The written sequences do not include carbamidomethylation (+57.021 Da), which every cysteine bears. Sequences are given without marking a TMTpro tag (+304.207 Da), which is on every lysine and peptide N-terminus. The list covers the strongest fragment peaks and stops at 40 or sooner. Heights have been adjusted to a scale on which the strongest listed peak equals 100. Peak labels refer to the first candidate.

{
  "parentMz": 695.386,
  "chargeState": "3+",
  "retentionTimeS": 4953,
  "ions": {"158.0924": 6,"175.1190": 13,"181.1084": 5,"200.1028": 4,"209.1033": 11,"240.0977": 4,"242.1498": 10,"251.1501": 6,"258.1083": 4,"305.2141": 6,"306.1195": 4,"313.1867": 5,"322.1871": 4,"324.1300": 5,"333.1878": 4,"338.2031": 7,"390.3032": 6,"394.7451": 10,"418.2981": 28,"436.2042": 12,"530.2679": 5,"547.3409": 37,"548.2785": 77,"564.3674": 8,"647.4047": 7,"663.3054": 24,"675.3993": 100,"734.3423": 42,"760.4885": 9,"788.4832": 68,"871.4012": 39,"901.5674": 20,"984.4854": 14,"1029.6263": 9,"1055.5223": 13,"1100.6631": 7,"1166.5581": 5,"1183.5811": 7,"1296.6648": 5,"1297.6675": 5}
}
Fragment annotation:
- 675.3993: b3
- 548.2785: y5
- 788.4832: b4
- 734.3423: y7
- 871.4012: y8
- 547.3409: b2
- 418.2981: b1
- 663.3054: y6
- 901.5674: b5
- 984.4854: y9
- 1055.5223: y10
- 175.1190: y1
- 436.2042: y8^2
- 209.1033: internal HA
- 242.1498: internal QL
- 760.4885: a4
- 1029.6263: b6
- 647.4047: a3
- 1100.6631: b7
- 1183.5811: y11
- 390.3032: a1
- 251.1501: internal LH
- 158.0924: y1-NH3
- 305.2141: intact tag
- 1166.5581: y11-NH3
- 530.2679: y5-H2O
- 313.1867: internal LQA
- 324.1300: internal HAD
- 181.1084: internal HA-CO
- 1297.6675: y12 13C
- 1296.6648: y12
- 322.1871: internal ALH
- 333.1878: y3
- 258.1083: internal EQ
- 200.1028: internal QA
- 240.0977: internal EQ-H2O
Possible identities:
#1 LEQLLQALHADSQASR: high, 99%
Mods: only the fixed ones | Chemical formula: C83[13C]7H151N25[15N]2O29 | Residues whose order the peaks leave open: S12-Q13, A14-S15

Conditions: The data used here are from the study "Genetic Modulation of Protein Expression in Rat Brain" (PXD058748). The sample derives from Rattus norvegicus. The sample: material: whole brain. The digestion used trypsin. The peptide ions were fragmented by HCD; the mass spectrometer was Orbitrap Fusion.